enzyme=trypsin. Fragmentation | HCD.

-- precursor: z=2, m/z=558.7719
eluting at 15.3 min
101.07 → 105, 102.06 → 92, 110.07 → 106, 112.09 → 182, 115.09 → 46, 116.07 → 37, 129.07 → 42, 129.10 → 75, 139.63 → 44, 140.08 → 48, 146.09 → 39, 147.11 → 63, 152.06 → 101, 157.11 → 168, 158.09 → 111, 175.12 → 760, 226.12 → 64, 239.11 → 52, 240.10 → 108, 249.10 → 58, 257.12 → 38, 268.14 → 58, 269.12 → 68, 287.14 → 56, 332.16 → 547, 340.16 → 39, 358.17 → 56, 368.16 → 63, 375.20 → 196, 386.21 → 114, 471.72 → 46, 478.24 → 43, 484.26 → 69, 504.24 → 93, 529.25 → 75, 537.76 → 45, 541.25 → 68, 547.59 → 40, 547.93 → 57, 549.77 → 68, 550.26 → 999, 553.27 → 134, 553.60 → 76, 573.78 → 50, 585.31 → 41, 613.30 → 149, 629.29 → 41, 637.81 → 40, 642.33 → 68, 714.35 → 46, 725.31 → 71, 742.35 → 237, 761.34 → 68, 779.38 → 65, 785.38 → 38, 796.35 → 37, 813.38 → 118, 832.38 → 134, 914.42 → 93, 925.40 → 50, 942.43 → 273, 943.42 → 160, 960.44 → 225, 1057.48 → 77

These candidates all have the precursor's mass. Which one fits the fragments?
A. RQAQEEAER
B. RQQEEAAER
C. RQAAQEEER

A: RQAQEEAER.

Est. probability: 99%
Peaks accounted for: Q immonium = 101.07, E immonium = 102.06, R-17 immonium = 112.09, y1-18 = 157.11, y1-17 = 158.09, y1 = 175.12, b2-17 = 268.14, y2-17 = 287.14, y3-17 = 358.17, y3 = 375.20, b8^2 = 471.72, b4 = 484.26, y4 = 504.24, precursor-18^2 = 549.77, precursor-17^2 = 550.26, a5 = 585.31, b5 = 613.30, a6 = 714.35, b6-17 = 725.31, b6 = 742.35, y6 = 761.34, a7 = 785.38, b7 = 813.38, y7 = 832.38, b8-17 = 925.40, b8 = 942.43, y8 = 960.44